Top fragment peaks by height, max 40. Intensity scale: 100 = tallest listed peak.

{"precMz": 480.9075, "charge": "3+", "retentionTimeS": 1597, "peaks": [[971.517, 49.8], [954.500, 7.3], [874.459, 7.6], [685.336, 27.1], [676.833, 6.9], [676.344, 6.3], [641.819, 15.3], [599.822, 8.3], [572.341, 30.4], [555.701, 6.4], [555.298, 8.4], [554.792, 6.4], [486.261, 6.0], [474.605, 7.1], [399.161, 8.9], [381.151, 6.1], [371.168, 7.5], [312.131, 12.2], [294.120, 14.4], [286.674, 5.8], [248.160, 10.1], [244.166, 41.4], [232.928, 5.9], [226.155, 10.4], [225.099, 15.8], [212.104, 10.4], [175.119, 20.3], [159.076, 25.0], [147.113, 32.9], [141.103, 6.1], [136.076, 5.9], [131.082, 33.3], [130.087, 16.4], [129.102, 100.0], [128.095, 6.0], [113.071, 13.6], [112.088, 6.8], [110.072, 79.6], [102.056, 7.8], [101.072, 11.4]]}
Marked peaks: y1 147.11, y2 248.16, y5 572.34, y5^2+ 286.67, y8 874.46, y9 971.52, y9^2+ 486.26, y10^2+ 554.79, y12^2+ 641.82, y13^2+ 685.34, b2 159.08, y1-H2O 129.10, y1-NH3 130.09, y9-NH3 954.50, y13-NH3^2+ 676.83, a2 131.08, PN internal 212.10, SH internal 225.10, SSH-H2O internal 294.12, SSH internal 312.13, SSSH internal 399.16, Imm-Q 101.07, Imm-H 110.07, y10^2+ 13C 555.30
Peptide: ASSSHPSSQPNLTK [secure]
Mods: none; Calculated monoisotopic mass: 1439.7005 Da; Bonds covered: 8 of 13; Source protein: SUMO-interacting motif-containing protein 1 (SIMC1, Q8NDZ2); Protein's organism: Homo sapiens

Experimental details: The study's record names Homo sapiens and Mus musculus. Proteins were cut into peptides with trypsin. Spectrometer: Q Exactive.